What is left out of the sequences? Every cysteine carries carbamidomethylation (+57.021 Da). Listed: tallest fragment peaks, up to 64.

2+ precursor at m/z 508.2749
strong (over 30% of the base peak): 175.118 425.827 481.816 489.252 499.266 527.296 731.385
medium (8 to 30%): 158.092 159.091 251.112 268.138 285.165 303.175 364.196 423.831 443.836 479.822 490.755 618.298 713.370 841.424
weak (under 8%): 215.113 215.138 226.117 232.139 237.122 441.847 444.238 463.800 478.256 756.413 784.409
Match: QRIEWAGR
Confidence: near certain
PTMs: none
Formula: C44H70N16O12
Mass error: -0.7 ppm
Explained intensity: 59%
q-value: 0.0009
Precursor neutral mass: 1014.535 Da
Peak labels: y(1)-NH3 = 158.092 | immonium W = 159.091 | y(1) = 175.118 | y(2)-NH3 = 215.113 | y(2) = 232.139 | b(2)-NH3 = 268.138 | b(2) = 285.165 | y(3) = 303.175 | y(7)(2+) = 444.238 | y(4) = 489.252 | prec-H2O(2+) = 499.266 | b(4) = 527.296 | y(5) = 618.298 | b(5) = 713.370 | y(6) = 731.385 | a(6) = 756.413 | b(6) = 784.409 | b(7) = 841.424

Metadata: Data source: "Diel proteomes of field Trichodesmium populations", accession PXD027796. Conditions of this sample: organism: Trichodesmium; material: colonies of mixed morphology; setting: open ocean surface, subtropical Atlantic; extract: SDS protein extract, tryptic digest. Proteins were proteolysed with trypsin. Instrument | Q Exactive HF.